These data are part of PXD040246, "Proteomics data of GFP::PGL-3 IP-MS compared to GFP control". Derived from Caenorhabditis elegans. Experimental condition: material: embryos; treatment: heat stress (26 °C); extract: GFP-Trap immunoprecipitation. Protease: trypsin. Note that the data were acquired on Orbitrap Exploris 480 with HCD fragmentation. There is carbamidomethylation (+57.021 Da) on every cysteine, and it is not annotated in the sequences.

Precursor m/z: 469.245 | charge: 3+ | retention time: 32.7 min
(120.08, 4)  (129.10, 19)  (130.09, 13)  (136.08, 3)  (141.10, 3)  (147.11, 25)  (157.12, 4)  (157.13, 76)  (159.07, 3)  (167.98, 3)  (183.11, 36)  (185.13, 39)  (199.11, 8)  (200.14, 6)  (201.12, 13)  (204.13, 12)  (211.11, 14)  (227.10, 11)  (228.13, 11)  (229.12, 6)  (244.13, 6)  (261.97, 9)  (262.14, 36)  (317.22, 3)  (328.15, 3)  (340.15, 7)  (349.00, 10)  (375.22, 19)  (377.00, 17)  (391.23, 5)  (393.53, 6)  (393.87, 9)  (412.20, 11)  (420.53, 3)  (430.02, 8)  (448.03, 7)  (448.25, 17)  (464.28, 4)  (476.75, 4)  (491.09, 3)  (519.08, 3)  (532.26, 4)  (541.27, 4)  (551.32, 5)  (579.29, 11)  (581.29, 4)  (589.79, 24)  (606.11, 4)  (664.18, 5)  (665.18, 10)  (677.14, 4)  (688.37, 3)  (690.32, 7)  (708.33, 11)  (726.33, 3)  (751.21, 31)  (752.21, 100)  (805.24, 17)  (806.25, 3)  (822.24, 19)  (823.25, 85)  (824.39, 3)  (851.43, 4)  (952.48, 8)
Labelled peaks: 147.11 y1, 589.79 y10²⁺, 129.10 y1-H2O, 211.11 b2-NH3, 130.09 y1-NH3, 204.13 y2, 228.13 b2, 952.48 y8, 393.53 y10³⁺, 200.14 a2, 551.32 y5, 541.27 y9²⁺, 120.08 imm F, 532.26 y9-H2O²⁺, 464.28 y4, 476.75 y8²⁺, 317.22 y3, 688.37 y6, 136.08 imm Y
Top candidate: LNPETYHSFIGK (fairly confident)
Modified residues: none | Intensity explained: 20% | Bond coverage: 9 of 11 | From protein: Uncharacterized protein (B0001.2, Q17411) | Location: 571-582 | Neutral mass: 1404.713 Da | Residues whose order the peaks leave open: L1-N2, T5-Y6